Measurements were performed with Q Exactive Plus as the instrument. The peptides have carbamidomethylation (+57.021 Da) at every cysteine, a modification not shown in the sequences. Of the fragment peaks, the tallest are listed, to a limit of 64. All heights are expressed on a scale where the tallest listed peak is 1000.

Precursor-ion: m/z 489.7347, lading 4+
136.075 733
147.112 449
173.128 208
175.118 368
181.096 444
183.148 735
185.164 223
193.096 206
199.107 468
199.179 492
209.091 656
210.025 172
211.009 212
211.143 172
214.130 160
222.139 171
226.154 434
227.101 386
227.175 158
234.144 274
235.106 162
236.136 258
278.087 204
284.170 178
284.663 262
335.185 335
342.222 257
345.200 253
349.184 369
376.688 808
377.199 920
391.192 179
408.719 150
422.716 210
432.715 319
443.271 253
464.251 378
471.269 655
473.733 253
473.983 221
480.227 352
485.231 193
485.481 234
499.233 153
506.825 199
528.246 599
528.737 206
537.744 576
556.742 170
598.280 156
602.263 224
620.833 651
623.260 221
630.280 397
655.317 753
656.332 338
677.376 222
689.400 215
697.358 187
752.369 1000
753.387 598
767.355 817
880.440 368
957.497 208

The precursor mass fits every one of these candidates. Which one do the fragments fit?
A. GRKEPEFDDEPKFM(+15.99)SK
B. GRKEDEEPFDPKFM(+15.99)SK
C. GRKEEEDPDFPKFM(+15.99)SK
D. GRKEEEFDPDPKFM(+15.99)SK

Selected: A, GRKEPEFDDEPKFM(+15.99)SK.

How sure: near certain, 99%
Ions assigned: 147.11 (y1) | 214.13 (b2) | 234.14 (y2) | 236.14 (b4++) | 284.66 (b5++) | 342.22 (b3) | 345.20 (y6-CH4SO++) | 349.18 (b6++) | 377.20 (y6++) | 422.72 (b7++) | 432.72 (y7-H2O++) | 443.27 (a4) | 464.25 (y4-CH4SO) | 471.27 (b4) | 473.73 (parent-CH4SO++++) | 473.98 (parent-CH4SO++++ 13C) | 480.23 (b8++) | 485.23 (parent-H2O++++) | 485.48 (parent-NH3++++) | 499.23 (y8++) | 528.25 (y4) | 528.74 (b9-H2O++) | 537.74 (b9++) | 556.74 (y9++) | 598.28 (y10-CH4SO++) | 602.26 (b10++) | 630.28 (y10++) | 656.33 (y5) | 689.40 (y6-CH4SO) | 697.36 (b6) | 753.39 (y6)